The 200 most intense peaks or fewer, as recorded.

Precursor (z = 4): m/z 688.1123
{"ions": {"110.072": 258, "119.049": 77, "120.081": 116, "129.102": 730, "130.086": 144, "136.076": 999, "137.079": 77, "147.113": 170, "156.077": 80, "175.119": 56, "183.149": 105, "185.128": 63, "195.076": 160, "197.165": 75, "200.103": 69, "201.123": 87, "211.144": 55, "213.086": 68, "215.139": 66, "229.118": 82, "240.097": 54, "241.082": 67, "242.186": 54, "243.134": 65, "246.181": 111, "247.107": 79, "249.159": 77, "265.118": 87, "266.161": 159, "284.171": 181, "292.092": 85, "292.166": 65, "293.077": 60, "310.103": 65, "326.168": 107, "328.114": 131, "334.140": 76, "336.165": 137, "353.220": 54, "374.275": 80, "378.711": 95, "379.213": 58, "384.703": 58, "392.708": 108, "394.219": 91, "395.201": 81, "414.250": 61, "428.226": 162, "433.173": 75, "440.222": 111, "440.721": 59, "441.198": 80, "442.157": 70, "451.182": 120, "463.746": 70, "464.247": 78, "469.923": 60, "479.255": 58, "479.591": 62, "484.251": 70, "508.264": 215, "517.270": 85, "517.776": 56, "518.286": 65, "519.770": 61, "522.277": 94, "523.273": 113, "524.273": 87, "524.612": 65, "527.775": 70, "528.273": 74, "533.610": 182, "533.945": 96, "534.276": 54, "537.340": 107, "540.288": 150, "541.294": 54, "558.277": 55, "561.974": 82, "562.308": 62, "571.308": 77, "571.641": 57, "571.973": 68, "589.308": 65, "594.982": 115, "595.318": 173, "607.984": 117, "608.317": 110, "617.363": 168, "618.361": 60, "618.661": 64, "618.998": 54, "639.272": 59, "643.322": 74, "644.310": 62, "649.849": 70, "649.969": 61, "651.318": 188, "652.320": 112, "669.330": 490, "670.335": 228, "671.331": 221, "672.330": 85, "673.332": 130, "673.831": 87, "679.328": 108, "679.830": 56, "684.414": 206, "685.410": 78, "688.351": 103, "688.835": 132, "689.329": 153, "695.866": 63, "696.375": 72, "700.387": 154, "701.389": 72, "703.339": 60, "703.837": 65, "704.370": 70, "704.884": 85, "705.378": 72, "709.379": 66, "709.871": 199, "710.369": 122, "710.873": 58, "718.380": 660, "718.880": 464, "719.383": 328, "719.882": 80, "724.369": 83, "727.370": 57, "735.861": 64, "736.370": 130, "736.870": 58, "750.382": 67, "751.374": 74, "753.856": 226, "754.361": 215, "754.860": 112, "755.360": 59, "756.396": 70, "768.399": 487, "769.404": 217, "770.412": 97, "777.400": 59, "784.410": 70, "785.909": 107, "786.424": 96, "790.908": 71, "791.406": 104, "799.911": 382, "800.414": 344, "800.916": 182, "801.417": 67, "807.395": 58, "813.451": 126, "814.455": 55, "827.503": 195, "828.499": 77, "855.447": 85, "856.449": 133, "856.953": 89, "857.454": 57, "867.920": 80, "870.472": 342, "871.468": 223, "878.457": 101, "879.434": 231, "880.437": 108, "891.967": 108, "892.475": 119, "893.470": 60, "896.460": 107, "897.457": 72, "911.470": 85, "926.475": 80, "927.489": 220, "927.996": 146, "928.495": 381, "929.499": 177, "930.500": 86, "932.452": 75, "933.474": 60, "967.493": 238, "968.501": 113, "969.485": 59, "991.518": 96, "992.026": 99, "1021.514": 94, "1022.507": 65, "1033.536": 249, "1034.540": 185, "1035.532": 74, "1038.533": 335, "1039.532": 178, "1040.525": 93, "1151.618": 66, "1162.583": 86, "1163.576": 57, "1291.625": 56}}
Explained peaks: 110.07 = immonium H | 129.10 = y1-H2O | 130.09 = y1-NH3 | 136.08 = immonium Y | 137.08 = immonium Y iso1 | 147.11 = y1 | 185.13 = IA internal | 200.10 = AQ internal | 201.12 = LD-CO internal | 215.14 = TL internal | 229.12 = LD internal | 242.19 = b2 | 243.13 = LE internal | 266.16 = y2-H2O | 284.17 = y2 | 326.17 = y5-H2O++ | 353.22 = b3-H2O | 384.70 = y6++ | 394.22 = y3-H2O | 395.20 = y3-NH3 | 440.22 = y7-NH3++ | 440.72 = y7-NH3++ iso1 | 479.26 = b12+++ | 479.59 = b12+++ iso1 | 484.25 = y8++ | 508.26 = VRDH internal | 519.77 = y9++ | 522.28 = y4-H2O | 533.61 = b13+++ | 533.95 = b13+++ iso1 | 534.28 = b13+++ iso2 | 540.29 = y4 | 541.29 = y4 iso1 | 571.31 = b14+++ | 571.64 = b14+++ iso1 | 571.97 = b14+++ iso2 | 594.98 = b15+++ | 595.32 = b15+++ iso1 | 607.98 = y15+++ | 608.32 = y15+++ iso1 | 618.66 = b16+++ | 619.00 = b16+++ iso1 | 649.85 = b11++ | 651.32 = y5-H2O | 652.32 = y5-H2O iso1 | 669.33 = y5 | 670.34 = y5 iso1 | 700.39 = b6 | 701.39 = b6 iso1 | 709.38 = b12-H2O++ | 709.87 = b12-NH3++ | 710.37 = b12-NH3++ iso1 | 710.87 = b12-NH3++ iso2 | 718.38 = b12++ | 718.88 = b12++ iso1 | 719.38 = b12++ iso2 | 719.88 = b12++ iso3 | 750.38 = y6-H2O | 751.37 = y6-NH3 | 768.40 = y6 | 769.40 = y6 iso1 | 770.41 = y6 iso2 | 790.91 = b13-H2O++ | 791.41 = b13-H2O++ iso1 | 799.91 = b13++ | 800.41 = b13++ iso1 | 800.92 = b13++ iso2 | 801.42 = b13++ iso3 | 856.45 = b14++ | 856.95 = b14++ iso1 | 857.45 = b14++ iso2 | 879.43 = y7-NH3 | 880.44 = y7-NH3 iso1 | 891.97 = b15++ | 892.48 = b15++ iso1 | 896.46 = y7 | 897.46 = y7 iso1 | 911.47 = y15++ | 927.49 = b16++ | 928.00 = b16++ iso1 | 928.50 = b8 | 929.50 = b8 iso1 | 930.50 = b8 iso2 | 967.49 = y8 | 968.50 = y8 iso1 | 991.52 = b17++ | 992.03 = b17++ iso1 | 1038.53 = y9 | 1039.53 = y9 iso1 | 1151.62 = y10
What it could be:
1. KLETLDLDVRDHYIAAQVEQQHK (confidence 99%)
PTMs: none
Formula: C120H193N35O39
Error: +0.2 ppm
Matched intensity: 58%
Backbone bonds with an ion: 14 of 22

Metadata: The sample was taken from Homo sapiens. Proteolysis: trypsin. Peptides were fragmented with HCD.